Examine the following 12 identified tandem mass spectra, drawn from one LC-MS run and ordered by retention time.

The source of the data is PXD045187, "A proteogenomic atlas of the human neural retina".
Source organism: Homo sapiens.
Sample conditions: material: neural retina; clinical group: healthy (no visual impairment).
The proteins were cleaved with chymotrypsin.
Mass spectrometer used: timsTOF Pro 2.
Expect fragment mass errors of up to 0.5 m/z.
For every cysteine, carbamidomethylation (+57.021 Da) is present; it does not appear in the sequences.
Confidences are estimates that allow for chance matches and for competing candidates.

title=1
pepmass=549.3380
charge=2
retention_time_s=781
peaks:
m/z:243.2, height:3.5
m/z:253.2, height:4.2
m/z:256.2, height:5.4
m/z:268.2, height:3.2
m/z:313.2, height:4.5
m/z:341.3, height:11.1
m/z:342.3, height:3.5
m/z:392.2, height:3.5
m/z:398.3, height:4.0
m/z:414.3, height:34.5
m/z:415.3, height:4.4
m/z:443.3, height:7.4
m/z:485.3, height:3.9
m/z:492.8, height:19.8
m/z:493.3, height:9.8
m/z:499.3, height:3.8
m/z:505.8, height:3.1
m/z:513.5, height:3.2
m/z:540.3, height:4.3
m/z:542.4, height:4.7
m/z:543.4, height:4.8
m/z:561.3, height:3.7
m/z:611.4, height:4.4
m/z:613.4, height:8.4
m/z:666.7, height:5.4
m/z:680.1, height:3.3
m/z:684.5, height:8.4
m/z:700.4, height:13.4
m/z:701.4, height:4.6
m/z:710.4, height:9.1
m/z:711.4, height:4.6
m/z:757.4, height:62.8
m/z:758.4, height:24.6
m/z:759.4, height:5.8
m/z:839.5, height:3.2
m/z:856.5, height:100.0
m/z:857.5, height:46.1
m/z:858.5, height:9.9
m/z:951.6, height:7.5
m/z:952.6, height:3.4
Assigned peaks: 414.3 y4+ | 542.4 y5+ +K | 613.4 y6+ +A | 700.4 y7+ +S | 757.4 y8+ +G | 856.5 y9+ +V | 492.8 y10++ +K | 341.3 b3+ +LKV | 398.3 b4+ +G | 485.3 b5+ +S | 684.5 b7+ +AK | 951.6 b10+ +PGL | 839.5 y9-NH3+ | 313.2 a3+ | 415.3 y4+ 13C | 701.4 y7+ 13C | 758.4 y8+ 13C | 857.5 y9+ 13C | 952.6 b10+ 13C
Leading candidate: LKVGSAKPGLQ
Probability correct: 90%
Runners-up: QLRSQPKKL, probability 5%
Another sequence also explains some of the peaks.
Elemental formula: C49H88N14O14; Calculated monoisotopic mass: 1096.6604 Da; Mass error: +0.9 ppm; Share of listed intensity explained: 78%

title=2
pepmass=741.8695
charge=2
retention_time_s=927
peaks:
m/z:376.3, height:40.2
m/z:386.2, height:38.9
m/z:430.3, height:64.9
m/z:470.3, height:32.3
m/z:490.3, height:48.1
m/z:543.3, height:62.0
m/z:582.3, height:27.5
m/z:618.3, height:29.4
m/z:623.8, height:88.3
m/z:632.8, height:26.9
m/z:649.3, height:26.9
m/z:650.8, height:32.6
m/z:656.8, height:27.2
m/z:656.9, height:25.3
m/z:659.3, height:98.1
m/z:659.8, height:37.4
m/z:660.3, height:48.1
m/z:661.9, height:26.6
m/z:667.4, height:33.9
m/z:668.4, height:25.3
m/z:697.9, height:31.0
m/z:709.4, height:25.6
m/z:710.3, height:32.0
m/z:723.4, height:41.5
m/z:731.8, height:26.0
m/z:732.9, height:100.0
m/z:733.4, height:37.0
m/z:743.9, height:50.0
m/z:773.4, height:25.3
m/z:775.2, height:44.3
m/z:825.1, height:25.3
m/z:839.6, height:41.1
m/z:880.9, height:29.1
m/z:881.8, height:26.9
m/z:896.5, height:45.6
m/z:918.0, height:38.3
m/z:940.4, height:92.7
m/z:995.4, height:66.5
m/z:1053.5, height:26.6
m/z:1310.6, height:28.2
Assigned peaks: 710.3 y6+ | 839.6 y7+ +E | 940.4 y8+ +T | 1053.5 y9+ +L | 1310.6 y11+ +KE | 430.3 b4+ | 543.3 b5+ +L | 773.4 b7+ +TE | 623.8 b11++ | 659.3 b12++ +A | 732.9 p-H2O++
Leading candidate: TAKELTEEKESAF
Probability correct: 99%
Elemental formula: C64H103N15O25; Calculated monoisotopic mass: 1481.7250 Da; Mass error: -0.3 ppm; Share of listed intensity explained: 39%; Protein: Malate dehydrogenase, cytoplasmic (MDH1, P40925)

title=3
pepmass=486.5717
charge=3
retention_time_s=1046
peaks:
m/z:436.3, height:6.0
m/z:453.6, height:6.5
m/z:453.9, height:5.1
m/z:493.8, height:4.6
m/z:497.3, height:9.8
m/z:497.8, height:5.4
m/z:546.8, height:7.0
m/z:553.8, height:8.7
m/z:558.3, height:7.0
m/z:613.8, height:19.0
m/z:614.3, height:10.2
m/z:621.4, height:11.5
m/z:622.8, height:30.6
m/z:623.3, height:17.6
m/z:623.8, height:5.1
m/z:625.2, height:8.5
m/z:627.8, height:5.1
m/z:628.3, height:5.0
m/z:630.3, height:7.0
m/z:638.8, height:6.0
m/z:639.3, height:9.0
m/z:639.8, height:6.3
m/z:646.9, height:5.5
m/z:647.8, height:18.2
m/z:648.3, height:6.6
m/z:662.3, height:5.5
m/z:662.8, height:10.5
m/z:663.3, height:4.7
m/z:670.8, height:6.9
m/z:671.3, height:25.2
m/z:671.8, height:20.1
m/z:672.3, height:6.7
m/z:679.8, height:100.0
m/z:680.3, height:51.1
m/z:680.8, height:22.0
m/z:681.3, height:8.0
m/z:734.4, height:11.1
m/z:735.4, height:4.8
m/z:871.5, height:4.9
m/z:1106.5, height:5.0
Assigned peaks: 621.4 y5+ | 734.4 y6+ +L | 871.5 y7+ +H | 436.3 y7++ | 493.8 y8++ +D | 558.3 y9++ +E | 622.8 y10++ +E | 679.8 y11++ +N | 497.3 b8++ | 546.8 b9++ +V | 646.9 b11++ +IS | 613.8 y10-H2O++ | 735.4 y6+ 13C
Leading candidate: VNEEDHLRVISM(ox)
Probability correct: 90%
Elemental formula: C60H100N18O22S; Calculated monoisotopic mass: 1456.6980 Da; Mass error: -3.3 ppm; Share of listed intensity explained: 43%

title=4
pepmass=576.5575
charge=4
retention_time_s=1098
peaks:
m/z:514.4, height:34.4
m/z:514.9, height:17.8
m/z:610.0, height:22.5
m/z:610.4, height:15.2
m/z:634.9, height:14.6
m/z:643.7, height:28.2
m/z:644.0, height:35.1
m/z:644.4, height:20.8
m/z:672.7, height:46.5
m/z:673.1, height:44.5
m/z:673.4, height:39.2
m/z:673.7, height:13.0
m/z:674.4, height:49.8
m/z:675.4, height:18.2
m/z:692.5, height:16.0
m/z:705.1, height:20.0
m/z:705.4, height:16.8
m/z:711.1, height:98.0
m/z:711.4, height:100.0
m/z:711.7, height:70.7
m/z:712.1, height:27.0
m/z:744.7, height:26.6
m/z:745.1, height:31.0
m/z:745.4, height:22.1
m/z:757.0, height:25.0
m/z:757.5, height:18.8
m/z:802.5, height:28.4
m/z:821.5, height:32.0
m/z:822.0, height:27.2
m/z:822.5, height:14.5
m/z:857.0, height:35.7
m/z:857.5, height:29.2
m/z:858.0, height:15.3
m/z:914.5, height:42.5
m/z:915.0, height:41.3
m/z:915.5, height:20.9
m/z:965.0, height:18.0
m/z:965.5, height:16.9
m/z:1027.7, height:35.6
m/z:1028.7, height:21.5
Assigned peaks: 674.4 y6+ | 802.5 y7+ +K | 1027.7 y9+ +PK | 514.4 y9++ | 634.9 y11++ +KI | 692.5 y12++ +D | 757.0 y13++ +E | 821.5 y14++ +E | 857.0 y15++ +A | 914.5 y16++ +D | 965.0 y17++ +T | 644.0 y17+++ | 672.7 y18+++ +S | 711.4 y19+++ +D | 745.1 y20+++ +T | 675.4 y6+ 13C | 1028.7 y9+ 13C
Leading candidate: ATDSTDAEEDKIPKKSSVRLL
Probability correct: 99%
Elemental formula: C97H167N27O37; Calculated monoisotopic mass: 2302.2016 Da; Mass error: -0.3 ppm; Share of listed intensity explained: 47%; Protein: S-arrestin (SAG, P10523)

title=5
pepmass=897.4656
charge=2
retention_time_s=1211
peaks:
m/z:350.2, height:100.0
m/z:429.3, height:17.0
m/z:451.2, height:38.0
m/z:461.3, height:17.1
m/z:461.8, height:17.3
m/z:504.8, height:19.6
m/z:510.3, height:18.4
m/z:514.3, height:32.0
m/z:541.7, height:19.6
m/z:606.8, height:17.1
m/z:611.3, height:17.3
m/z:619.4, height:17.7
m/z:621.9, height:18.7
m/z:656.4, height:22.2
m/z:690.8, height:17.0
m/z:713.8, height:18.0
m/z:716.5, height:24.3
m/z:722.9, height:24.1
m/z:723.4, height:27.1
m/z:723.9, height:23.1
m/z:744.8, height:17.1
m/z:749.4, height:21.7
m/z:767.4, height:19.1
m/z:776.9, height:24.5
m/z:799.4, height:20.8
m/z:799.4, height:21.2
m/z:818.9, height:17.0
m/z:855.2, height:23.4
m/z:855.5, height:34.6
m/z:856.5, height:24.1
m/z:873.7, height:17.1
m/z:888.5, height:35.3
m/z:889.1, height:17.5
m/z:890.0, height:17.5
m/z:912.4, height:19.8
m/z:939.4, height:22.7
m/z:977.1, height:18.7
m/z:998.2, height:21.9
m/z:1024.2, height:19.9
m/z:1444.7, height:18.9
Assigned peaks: 350.2 y3+ +PSF | 451.2 y4+ +T | 767.4 y7+ +TQS | 939.4 y9+ +TA | 514.3 b5+ | 855.5 b8+ +IEV | 1444.7 b14+ | 722.9 b14++ | 749.4 y7-H2O+ | 888.5 p-H2O++ | 856.5 b8+ 13C
Leading candidate: AGKKEIEVTATQSTPSF
Probability correct: 90%
Elemental formula: C78H128N20O28; Calculated monoisotopic mass: 1792.9207 Da; Mass error: -2.3 ppm; Share of listed intensity explained: 39%; Protein: Isoform 3 of Microtubule-associated protein 4 (MAP4, P27816-3)

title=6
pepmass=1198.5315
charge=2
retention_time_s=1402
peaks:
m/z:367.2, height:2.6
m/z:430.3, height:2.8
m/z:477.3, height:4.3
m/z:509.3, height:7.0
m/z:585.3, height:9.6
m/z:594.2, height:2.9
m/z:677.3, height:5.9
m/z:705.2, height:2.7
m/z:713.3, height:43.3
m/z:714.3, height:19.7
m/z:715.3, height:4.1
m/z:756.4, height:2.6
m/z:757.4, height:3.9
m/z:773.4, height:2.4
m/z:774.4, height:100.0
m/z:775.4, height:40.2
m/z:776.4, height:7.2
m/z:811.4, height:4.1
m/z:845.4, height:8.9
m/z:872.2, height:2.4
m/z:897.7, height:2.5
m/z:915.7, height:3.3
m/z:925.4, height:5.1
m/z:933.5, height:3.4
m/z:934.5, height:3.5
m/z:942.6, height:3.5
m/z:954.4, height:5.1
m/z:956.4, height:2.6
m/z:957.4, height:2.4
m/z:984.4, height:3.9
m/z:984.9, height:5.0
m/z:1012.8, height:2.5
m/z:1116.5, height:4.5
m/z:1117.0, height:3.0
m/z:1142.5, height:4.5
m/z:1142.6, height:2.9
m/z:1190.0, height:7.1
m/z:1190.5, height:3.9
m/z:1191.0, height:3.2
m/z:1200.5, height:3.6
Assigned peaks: 509.3 y4+ | 677.3 y6+ +PA | 774.4 y7+ +P | 845.4 y8+ +A | 1190.5 y11+ +SEE | 984.4 y18++ | 585.3 b5+ | 713.3 b6+ +Q | 756.4 y7-H2O+ | 757.4 y7-NH3+ | 956.4 y9-H2O+ | 714.3 b6+ 13C | 775.4 y7+ 13C
Leading candidate: (ac)-AEGERQPPPDSSEEAPPATQNF
Probability correct: 90%
Elemental formula: C101H150N28O40; Calculated monoisotopic mass: 2395.0564 Da; Mass error: -3.3 ppm; Share of listed intensity explained: 71%; Protein: Serine/threonine-protein phosphatase 2A activator (PTPA, Q15257)

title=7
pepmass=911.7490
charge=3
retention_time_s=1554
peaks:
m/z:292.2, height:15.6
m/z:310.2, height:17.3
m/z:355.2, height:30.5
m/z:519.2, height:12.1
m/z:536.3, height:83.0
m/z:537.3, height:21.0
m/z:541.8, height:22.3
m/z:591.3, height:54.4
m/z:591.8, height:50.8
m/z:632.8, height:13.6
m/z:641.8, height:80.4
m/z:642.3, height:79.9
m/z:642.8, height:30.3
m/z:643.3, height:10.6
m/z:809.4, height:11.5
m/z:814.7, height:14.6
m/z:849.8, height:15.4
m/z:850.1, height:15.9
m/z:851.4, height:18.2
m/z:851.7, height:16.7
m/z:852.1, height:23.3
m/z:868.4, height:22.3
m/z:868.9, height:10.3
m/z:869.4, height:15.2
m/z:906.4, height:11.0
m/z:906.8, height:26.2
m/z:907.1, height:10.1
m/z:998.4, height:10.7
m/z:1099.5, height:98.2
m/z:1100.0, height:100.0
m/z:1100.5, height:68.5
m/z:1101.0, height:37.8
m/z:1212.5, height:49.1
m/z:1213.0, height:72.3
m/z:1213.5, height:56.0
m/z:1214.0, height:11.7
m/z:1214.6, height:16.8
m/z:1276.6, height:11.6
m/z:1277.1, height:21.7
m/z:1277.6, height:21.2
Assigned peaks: 310.2 y2+ +QY | 536.3 y4+ +PE | 998.4 y8+ | 809.4 b7+ | 591.3 b11++ | 641.8 b12++ +T | 1100.0 b20++ | 1213.0 b22++ +PE | 1277.1 b23++ +Q | 851.4 b23+++ | 292.2 y2-H2O+ | 519.2 y4-NH3+ | 632.8 b12-H2O++ | 541.8 b10++ or b15+++ | 868.4 b16++ or a8+ | 537.3 y4+ 13C
Leading candidate: HKPLGFESGEVTPDQITCSNPEQY
Probability correct: 90%
Elemental formula: C118H177N31O42S; Calculated monoisotopic mass: 2732.2388 Da; Mass error: -5.0 ppm; Share of listed intensity explained: 44%; Protein: Retinoschisin (RS1, O15537)

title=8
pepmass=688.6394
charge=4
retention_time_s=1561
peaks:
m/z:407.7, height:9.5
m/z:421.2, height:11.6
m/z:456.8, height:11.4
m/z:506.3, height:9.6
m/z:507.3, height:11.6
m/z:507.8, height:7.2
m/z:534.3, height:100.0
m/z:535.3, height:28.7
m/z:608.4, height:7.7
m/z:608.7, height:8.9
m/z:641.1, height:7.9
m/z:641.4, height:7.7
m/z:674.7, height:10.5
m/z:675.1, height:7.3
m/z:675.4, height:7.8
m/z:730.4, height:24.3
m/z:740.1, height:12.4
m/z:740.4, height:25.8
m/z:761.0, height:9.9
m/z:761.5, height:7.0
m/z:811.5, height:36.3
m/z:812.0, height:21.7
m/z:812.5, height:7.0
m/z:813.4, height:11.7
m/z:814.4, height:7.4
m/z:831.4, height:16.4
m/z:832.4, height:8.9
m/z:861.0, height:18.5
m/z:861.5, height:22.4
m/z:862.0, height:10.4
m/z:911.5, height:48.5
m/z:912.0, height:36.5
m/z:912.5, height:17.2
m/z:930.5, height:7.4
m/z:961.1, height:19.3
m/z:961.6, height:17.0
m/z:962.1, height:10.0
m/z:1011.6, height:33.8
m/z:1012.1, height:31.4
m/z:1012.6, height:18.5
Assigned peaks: 761.0 y13++ | 507.8 y13+++ | 811.5 y14++ +T | 861.0 y15++ +V | 911.5 y16++ +T | 961.1 y17++ +V | 641.4 y17+++ | 1011.6 y18++ +T | 675.1 y18+++ | 740.4 y20+++ +PV | 421.2 b4+ | 534.3 b5+ +I | 831.4 b8+ +PVT | 930.5 b9+ +V | 813.4 b8-H2O+ | 506.3 a5+ | 730.4 b7+ or b14++ | 535.3 b5+ 13C | 814.4 b8-H2O+ 13C | 832.4 b8+ 13C
Leading candidate: HGEPIPVTVTVTNNTEKTVKKIKAF
Probability correct: 90%
Elemental formula: C124H207N33O37; Calculated monoisotopic mass: 2750.5331 Da; Mass error: -1.7 ppm; Share of listed intensity explained: 61%; Protein: S-arrestin (SAG, P10523)

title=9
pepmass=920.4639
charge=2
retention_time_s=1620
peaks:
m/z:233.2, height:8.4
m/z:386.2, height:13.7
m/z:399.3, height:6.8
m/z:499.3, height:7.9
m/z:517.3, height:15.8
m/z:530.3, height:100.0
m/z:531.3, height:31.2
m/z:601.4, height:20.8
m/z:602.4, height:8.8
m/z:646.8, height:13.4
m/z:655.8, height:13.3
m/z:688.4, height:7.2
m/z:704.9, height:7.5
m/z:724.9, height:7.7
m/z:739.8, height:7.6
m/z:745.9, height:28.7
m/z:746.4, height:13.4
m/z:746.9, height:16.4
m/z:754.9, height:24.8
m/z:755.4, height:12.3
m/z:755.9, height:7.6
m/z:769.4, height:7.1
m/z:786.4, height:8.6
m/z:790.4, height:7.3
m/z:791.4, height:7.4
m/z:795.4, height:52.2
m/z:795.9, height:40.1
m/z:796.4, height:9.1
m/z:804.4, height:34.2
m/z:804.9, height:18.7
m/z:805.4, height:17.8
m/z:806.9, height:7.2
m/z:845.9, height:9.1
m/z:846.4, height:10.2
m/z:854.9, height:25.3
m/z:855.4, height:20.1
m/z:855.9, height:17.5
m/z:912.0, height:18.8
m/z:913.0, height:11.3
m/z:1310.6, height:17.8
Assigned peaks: 233.2 y2+ +TL | 530.3 y5+ +PTV | 601.4 y6+ +A | 688.4 y7+ +S | 386.2 b4+ | 517.3 b5+ +M | 1310.6 b14+ | 655.8 b14++ | 754.9 b16++ +PT | 804.4 b17++ +V | 854.9 b18++ +T | 499.3 b5-H2O+ | 795.4 b17-H2O++ | 531.3 y5+ 13C | 602.4 y6+ 13C
Leading candidate: AQVSMPAAHATSSAPTVTL
Probability correct: 99%
Elemental formula: C78H130N22O27S; Calculated monoisotopic mass: 1838.9196 Da; Mass error: -3.5 ppm; Share of listed intensity explained: 53%; Protein: Cyclic AMP-responsive element-binding protein 1 (CREB1, P16220)

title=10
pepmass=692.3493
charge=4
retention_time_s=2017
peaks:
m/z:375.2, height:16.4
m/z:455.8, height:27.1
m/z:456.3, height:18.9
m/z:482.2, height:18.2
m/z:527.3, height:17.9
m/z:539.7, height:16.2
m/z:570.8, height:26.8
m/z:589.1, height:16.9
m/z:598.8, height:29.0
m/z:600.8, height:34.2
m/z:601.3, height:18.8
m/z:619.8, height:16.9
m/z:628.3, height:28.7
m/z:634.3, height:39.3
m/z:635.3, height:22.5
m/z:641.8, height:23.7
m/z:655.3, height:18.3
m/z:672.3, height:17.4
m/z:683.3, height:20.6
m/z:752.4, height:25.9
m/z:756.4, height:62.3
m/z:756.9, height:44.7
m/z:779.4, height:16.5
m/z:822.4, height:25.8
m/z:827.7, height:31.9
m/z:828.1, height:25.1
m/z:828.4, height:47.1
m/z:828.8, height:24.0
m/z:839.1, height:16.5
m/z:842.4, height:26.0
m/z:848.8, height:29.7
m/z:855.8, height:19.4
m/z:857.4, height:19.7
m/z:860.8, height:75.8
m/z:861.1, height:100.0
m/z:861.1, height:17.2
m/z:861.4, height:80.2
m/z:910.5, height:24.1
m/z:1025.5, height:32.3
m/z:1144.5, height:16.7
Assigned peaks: 752.4 y6+ | 910.5 y8+ +GT | 455.8 y8++ | 1025.5 y9+ +D | 634.3 y11++ +EL | 756.4 y13++ +ML | 827.7 y21+++ | 672.3 b6+ | 628.3 b11++ | 655.3 b6-NH3+ | 861.1 y22+++ or y15-H2O++
Leading candidate: SVVEQEKLDNLMLELDGTENKSKF
Probability correct: 90%
Elemental formula: C119H196N30O43S; Calculated monoisotopic mass: 2765.3793 Da; Mass error: -4.1 ppm; Share of listed intensity explained: 34%; Protein: Gamma-enolase (ENO2, P09104)

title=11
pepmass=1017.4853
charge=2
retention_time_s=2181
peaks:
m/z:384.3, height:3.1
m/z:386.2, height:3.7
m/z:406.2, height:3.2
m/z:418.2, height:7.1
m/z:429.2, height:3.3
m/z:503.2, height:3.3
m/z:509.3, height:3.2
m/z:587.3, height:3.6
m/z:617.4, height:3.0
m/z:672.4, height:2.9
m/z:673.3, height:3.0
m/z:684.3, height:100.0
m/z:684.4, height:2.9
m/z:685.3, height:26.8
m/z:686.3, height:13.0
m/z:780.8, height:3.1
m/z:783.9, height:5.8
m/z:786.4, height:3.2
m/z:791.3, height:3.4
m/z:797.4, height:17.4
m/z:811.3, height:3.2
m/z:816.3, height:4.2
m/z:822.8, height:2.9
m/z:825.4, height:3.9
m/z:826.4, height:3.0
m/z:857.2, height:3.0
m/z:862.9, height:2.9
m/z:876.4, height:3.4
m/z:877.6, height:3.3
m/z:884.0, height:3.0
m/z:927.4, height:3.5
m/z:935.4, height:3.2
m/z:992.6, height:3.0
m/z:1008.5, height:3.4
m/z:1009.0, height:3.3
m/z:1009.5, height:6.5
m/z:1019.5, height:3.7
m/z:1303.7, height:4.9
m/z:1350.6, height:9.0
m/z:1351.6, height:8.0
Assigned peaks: 386.2 y3+ +FGY | 587.3 y6+ +GGS | 684.3 y7+ +P | 797.4 y8+ +L | 384.3 b5+ | 673.3 b8+ +SMA | 1350.6 b14+ | 1008.5 p-H2O++ | 1351.6 b14+ 13C
Leading candidate: AGLAASMAGEHIQLPGGSFGY
Probability correct: 90%
Elemental formula: C90H136N24O28S; Calculated monoisotopic mass: 2032.9677 Da; Mass error: -5.7 ppm; Share of listed intensity explained: 51%; Protein: 4-trimethylaminobutyraldehyde dehydrogenase (ALDH9A1, P49189)

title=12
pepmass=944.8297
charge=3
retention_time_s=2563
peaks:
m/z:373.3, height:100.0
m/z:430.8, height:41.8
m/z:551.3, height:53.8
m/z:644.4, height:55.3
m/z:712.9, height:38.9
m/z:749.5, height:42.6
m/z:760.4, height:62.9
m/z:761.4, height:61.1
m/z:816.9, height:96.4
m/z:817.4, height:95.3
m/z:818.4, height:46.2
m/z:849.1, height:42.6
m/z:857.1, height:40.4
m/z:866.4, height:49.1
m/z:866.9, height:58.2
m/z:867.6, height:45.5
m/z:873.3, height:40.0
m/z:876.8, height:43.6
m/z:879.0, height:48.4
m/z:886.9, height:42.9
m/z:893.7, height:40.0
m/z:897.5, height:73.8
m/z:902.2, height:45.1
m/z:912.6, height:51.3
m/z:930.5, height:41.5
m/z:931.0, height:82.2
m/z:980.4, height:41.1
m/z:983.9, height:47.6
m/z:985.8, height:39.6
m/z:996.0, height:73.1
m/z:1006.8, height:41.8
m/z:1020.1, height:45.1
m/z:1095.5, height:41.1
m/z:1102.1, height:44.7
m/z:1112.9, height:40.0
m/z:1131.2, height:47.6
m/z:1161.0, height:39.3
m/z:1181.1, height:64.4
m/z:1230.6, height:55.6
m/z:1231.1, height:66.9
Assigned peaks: 373.3 y3+ +KLL | 644.4 y6+ +DGV | 760.4 b14++ | 816.9 b15++ +L | 866.4 b16++ +V | 930.5 b17++ +Q | 996.0 b18++ +M | 1095.5 b20++ +VV | 1181.1 b22++ +DG | 1231.1 b23++ +V
Leading candidate: DVSNADRLGFSEVELVQMVVDGVKLL
Probability correct: 90%
Elemental formula: C124H206N32O41S; Calculated monoisotopic mass: 2831.4739 Da; Mass error: -2.3 ppm; Share of listed intensity explained: 31%; Protein: Creatine kinase B-type (CKB, P12277)